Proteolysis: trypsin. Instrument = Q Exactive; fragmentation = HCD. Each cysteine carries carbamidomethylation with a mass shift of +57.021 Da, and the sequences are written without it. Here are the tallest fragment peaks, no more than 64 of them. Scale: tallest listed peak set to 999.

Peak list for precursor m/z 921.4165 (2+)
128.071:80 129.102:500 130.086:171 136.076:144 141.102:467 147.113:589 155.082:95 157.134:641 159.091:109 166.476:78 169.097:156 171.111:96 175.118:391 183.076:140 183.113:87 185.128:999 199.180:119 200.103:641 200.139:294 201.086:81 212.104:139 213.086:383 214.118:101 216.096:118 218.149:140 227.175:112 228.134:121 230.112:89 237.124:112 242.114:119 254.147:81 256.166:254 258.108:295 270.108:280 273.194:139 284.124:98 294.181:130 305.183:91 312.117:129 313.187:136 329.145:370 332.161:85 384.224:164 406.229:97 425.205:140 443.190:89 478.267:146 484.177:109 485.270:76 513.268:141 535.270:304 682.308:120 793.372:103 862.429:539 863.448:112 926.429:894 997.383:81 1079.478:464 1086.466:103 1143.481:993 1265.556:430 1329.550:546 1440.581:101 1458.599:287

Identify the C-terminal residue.
Lysine, K.

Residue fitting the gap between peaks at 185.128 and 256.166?
That is a gap of 71.038, so it matches alanine (A) (residue mass 71.037).

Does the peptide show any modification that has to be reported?
Yes, this peptide has oxidation on M11.

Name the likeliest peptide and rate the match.
ALAQEWGCPFM[Oxidation]ETSAK
Estimated confidence: confident

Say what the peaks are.
147.113 → y1
218.149 → y2
305.183 → y3
406.229 → y4
535.270 → y5
682.308 → y6
926.429 → y8
1086.466 → y9
1143.481 → y10
1329.550 → y11
1458.599 → y12
185.128 → b2
256.166 → b3
384.224 → b4
513.268 → b5
129.102 → y1-18
130.086 → y1-17
200.139 → y2-18
862.429 → y8-64
1079.478 → y10-64
1265.556 → y11-64
1440.581 → y12-18
157.134 → a2
485.270 → a5
200.103 → int(AQ)
230.112 → int(QE-28)
258.108 → int(QE)
313.187 → int(LAQ)
329.145 → int(AQE)
159.091 → immonium W

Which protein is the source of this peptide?
small monomeric GTPase (RAP2C, A0A674GAF0), residues 455 to 470.

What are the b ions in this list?
b2, b3, b4 and b5.

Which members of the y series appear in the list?
y1, y2, y3, y4, y5, y6, y8, y9, y10, y11 and y12.

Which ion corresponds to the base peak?
That peak, m/z 185.128, is b2: the first 2 residues (AL), charge 1+.